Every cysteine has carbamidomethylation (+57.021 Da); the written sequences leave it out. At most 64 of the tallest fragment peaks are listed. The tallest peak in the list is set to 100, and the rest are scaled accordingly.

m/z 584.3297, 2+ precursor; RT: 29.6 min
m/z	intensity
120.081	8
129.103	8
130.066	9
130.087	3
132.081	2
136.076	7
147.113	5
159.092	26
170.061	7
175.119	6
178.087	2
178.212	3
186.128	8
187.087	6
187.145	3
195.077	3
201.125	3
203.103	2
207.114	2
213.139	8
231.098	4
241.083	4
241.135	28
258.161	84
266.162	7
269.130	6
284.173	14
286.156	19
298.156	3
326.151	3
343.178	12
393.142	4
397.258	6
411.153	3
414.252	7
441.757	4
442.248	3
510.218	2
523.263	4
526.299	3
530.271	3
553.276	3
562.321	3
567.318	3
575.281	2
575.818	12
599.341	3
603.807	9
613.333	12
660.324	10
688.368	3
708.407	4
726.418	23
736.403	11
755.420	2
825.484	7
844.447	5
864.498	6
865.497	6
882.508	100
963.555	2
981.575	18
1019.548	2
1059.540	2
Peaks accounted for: 129.103 (y1-H2O), 130.087 (y1-NH3), 147.113 (y1), 159.092 (immonium W), 201.125 (LS internal), 258.161 (a2), 266.162 (y2-H2O), 284.173 (y2), 286.156 (b2), 343.178 (b3), 397.258 (y3), 414.252 (a4), 441.757 (y8(2+)), 442.248 (b4), 526.299 (y4), 575.818 (precursor-NH3(2+)), 613.333 (y5), 708.407 (y6-H2O), 726.418 (y6), 825.484 (y7), 864.498 (y8-H2O), 865.497 (y8-H2O 13C), 882.508 (y8), 981.575 (y9)
Best match: WVGVLSELHK, probability 0.99
Chemical formula: C55H86N14O14 | Error: +0.0 ppm | Matched intensity: 66% | Backbone bonds with an ion: 9 of 9

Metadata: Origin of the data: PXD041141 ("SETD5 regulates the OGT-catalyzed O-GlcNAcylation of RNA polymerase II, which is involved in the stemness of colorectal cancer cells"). This sample is of Homo sapiens origin. Recorded for this sample: strain: HEK293T; material: cells, anti-FLAG immunoprecipitate (SETD5 gel band); genotype: Flag-SETD5 and OGT overexpression; treatment: Thiamet-G (OGA inhibitor); extract: anti-FLAG immunoprecipitation, in-gel tryptic digest. Digestion of the proteins employed trypsin. The instrument was Orbitrap Fusion Lumos, and the fragmentation method was HCD.